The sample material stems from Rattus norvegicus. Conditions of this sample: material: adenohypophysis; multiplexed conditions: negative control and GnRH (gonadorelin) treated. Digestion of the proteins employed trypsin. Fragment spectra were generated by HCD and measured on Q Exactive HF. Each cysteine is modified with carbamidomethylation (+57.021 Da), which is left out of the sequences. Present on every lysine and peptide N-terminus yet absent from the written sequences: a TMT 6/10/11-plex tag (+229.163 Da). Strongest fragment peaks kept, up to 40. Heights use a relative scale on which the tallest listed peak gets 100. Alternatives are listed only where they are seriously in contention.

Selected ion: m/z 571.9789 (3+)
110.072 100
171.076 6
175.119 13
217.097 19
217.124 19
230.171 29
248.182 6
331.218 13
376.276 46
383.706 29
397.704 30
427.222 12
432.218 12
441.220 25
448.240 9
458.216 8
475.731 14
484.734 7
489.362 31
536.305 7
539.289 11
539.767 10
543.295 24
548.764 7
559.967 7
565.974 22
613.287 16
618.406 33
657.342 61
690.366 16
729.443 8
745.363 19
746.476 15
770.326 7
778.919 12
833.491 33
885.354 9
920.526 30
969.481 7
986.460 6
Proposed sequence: TPDGGHSSQEIK
Certainty: 99%
Lower-ranked matches: none close
Precursor mass error: +2.9 ppm; Matched intensity: 69%; Bond coverage: 9 of 11; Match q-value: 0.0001; Residues whose order the peaks leave open: P2-D3
Peak labels:
  110.072 Imm-H
  230.171 intact tag
  331.218 b1
  376.276 y1
  397.704 b6++
  432.218 b7-H2O++
  441.220 b7++
  475.731 b8-H2O++
  484.734 b8++
  489.362 y2
  543.295 b3
  548.764 b9++
  565.974 precursor-H2O+++
  613.287 b10++
  618.406 y3
  657.342 b5
  729.443 y4-NH3
  833.491 y5
  920.526 y6